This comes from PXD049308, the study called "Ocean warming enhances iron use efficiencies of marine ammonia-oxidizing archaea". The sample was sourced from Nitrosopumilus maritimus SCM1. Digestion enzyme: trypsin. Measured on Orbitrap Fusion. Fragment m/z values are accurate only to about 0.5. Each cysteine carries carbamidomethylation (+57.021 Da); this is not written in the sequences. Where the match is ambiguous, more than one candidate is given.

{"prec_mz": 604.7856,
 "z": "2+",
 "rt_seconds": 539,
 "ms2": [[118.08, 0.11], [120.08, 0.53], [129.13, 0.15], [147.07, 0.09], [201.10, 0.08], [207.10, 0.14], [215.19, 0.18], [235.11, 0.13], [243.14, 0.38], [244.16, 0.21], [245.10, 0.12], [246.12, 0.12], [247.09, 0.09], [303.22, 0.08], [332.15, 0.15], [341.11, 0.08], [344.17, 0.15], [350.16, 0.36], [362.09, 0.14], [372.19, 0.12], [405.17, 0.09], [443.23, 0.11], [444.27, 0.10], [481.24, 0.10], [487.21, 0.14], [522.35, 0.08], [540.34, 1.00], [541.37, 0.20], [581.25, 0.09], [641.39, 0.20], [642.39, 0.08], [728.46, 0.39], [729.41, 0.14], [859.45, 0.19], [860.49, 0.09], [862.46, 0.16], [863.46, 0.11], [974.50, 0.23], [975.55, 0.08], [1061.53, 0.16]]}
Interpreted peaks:
y1 +K: 147.07
y4 +PQA: 443.23
y5 +P: 540.34
y6 +T: 641.39
y7 +S: 728.46
y8 +M: 859.45
y9 +D: 974.50
y10 +S: 1061.53
b2 +FS: 235.11
b3 +D: 350.16
b4 +M: 481.24
y1-H2O: 129.13
y2-NH3: 201.10
b3-H2O: 332.15
a2: 207.10
y5-H2O or y10-H2O^2+: 522.35
y5 13C: 541.37
y6 13C: 642.39
y7 13C: 729.41
y8 13C: 860.49
y9 13C: 975.55
Candidate peptides:
  FSDMSTPPQAK (near certain)
Modified residues: none; Elemental formula: C52H81N13O18S; Calculated mass: 1207.5543 Da; Matched intensity: 58%; Backbone bonds with an ion: 8 of 10; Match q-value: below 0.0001; Protein's organism: Nitrosopumilus maritimus; Order not fixed by the main ion series: P8-A10